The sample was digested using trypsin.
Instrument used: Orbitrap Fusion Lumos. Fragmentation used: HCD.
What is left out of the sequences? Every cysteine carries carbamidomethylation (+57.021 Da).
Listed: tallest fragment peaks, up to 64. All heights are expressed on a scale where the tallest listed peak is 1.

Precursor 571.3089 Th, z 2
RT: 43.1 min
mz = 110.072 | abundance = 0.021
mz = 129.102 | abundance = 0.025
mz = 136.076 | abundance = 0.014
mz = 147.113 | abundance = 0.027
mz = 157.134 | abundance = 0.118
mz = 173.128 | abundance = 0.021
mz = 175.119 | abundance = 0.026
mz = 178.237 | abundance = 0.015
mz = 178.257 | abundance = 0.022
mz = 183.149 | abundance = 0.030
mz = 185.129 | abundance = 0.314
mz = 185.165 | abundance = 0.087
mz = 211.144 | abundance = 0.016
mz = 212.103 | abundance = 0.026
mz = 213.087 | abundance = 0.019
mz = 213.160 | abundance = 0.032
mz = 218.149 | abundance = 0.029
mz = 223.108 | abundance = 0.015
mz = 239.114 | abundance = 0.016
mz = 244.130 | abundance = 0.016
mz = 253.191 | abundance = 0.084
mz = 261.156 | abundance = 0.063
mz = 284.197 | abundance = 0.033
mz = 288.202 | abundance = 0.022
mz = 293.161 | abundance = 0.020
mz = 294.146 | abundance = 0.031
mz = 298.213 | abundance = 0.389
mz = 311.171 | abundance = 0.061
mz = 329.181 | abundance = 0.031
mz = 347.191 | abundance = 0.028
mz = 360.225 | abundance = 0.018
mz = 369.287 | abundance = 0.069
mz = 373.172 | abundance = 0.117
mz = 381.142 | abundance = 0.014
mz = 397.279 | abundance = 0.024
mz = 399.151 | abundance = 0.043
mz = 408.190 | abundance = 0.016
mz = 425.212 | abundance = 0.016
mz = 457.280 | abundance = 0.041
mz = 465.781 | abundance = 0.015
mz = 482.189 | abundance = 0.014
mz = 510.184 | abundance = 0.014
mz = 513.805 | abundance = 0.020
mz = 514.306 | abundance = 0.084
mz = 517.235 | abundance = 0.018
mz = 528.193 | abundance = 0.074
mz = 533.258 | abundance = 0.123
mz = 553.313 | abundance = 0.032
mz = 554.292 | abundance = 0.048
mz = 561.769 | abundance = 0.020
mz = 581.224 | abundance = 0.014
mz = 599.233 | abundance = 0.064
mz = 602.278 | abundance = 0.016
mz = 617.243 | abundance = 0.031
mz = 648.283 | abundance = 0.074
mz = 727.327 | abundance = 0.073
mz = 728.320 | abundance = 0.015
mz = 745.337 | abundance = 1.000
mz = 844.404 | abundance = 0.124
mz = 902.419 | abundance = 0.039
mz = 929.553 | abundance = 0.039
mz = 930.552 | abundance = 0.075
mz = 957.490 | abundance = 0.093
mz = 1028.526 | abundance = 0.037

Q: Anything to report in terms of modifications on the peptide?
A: No modification to report.

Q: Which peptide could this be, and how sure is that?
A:
#1 LALVPDGEEAK (99%)

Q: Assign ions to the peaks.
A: [(147.11, "y1"), (218.15, "y2"), (347.19, "y3"), (533.26, "y5"), (648.28, "y6"), (745.34, "y7"), (373.17, "y7²⁺"), (844.40, "y8"), (957.49, "y9"), (1028.53, "y10"), (185.13, "b2"), (298.21, "b3"), (397.28, "b4"), (129.10, "y1-H2O"), (329.18, "y3-H2O"), (727.33, "y7-H2O"), (157.13, "a2"), (369.29, "a4"), (185.17, "LV-CO internal"), (213.09, "PD internal"), (213.16, "LV internal"), (284.20, "ALV internal"), (399.15, "PDGE internal"), (528.19, "PDGEE internal"), (599.23, "PDGEEA internal")]

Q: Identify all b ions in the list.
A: b2, b3 and b4.